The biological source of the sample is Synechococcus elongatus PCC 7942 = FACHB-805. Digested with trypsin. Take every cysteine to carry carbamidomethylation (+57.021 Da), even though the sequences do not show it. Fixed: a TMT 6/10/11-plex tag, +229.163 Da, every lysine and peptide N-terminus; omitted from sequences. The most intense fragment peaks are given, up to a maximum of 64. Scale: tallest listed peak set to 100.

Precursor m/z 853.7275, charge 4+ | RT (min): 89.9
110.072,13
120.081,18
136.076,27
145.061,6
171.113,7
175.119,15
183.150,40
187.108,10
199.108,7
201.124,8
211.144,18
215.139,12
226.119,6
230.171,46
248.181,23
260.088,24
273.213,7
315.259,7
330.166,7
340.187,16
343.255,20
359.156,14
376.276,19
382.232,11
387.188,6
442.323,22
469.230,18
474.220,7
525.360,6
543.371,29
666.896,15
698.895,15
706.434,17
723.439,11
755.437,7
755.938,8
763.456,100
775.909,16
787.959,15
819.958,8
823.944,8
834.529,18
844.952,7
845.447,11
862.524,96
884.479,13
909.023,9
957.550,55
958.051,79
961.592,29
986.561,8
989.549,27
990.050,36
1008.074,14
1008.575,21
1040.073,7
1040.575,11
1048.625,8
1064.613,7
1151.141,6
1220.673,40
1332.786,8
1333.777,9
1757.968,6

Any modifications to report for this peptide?
Yes, the peptide has oxidation on M25.

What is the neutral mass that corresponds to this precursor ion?
A neutral mass of 3410.881 Da follows from (m/z − 1.00728) × 4.

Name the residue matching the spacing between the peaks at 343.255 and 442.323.
The distance between the peaks is 99.068, which fits the residue mass of valine (V), 99.068.

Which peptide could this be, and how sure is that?
LVTYGVVSGDITPIEEIGIVGVREM[Oxidation]YK
Estimated confidence: 0.99

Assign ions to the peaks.
Imm-Y = 136.076 | int SG = 145.061 | int IG = 171.113 | int PI-CO = 183.150 | int VS = 187.108 | int TP = 199.108 | int VT = 201.124 | int PI = 211.144 | int IT = 215.139 | cleaved tag = 230.171 | int SGD = 260.088 | a1 = 315.259 | int DIT = 330.166 | int PIE = 340.187 | b1 = 343.255 | int VSGD = 359.156 | y1 = 376.276 | int GDIT = 387.188 | b2 = 442.323 | int PIEE = 469.230 | b3-H2O = 525.360 | b3 = 543.371 | y10-CH4SO++ = 666.896 | y10++ = 698.895 | b4 = 706.434 | y11-CH4SO++ = 723.439 | y11++ = 755.437 | y11++ isotope = 755.938 | b5 = 763.456 | y12-CH4SO++ = 787.959 | y12++ = 819.958 | a6 = 834.529 | b6 = 862.524 | y13++ = 884.479 | y15-CH4SO++ = 957.550 | y15-CH4SO++ isotope = 958.051 | b7 = 961.592 | y15++ = 989.549 | y15++ isotope = 990.050 | y16-CH4SO++ = 1008.074 | y16-CH4SO++ isotope = 1008.575 | y16++ = 1040.073 | y16++ isotope = 1040.575 | b8 = 1048.625 | b10 = 1220.673 | y10-CH4SO = 1332.786

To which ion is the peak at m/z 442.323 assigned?
Identity of m/z 442.323: b2 - the first 2 residues (LV), charge 1+.